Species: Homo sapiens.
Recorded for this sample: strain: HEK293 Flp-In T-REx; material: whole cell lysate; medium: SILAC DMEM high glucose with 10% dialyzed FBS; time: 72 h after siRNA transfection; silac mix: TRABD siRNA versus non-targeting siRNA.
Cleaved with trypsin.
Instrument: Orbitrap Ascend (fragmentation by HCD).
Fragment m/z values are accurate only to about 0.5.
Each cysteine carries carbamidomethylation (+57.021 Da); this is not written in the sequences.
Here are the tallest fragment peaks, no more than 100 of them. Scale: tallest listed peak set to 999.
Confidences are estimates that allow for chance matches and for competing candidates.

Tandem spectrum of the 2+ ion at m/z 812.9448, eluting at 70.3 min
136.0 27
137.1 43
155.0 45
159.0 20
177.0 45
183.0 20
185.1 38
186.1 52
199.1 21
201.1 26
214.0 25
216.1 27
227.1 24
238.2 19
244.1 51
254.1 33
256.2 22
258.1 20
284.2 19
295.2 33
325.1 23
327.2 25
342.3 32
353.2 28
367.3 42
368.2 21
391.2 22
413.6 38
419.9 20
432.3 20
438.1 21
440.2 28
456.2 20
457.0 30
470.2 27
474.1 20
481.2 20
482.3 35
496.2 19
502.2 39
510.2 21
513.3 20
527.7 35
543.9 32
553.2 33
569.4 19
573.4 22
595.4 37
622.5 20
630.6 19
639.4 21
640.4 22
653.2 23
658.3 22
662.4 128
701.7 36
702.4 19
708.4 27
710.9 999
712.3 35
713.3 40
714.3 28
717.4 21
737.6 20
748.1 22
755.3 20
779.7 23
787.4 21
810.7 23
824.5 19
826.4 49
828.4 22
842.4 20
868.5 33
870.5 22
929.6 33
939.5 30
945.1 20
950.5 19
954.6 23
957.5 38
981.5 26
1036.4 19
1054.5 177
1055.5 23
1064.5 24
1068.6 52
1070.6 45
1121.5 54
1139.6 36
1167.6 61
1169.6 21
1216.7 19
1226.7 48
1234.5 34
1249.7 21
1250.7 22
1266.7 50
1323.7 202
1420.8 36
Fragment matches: 710.9 (y13 2+), 1323.7 (y12), 662.4 (y12 2+), 1068.6 (y9), 1226.7 (y11), 155.0 (y1), 177.0 (a2), 137.1 (y1-H2O), 367.3 (y3), 595.4 (y5), 1420.8 (y13), 1139.6 (y10), 482.3 (y4), 254.1 (y2), 868.5 (y7), 708.4 (y6), 981.5 (y8), 284.2 (b3-H2O)
Candidate peptides: {"GFPPSASLCLLDLVK(+8)": 0.99}
PTMs: a heavy SILAC label on K15
Mass error: -2.2 ppm
Share of listed intensity explained: 44%
Bonds covered: 13 of 14
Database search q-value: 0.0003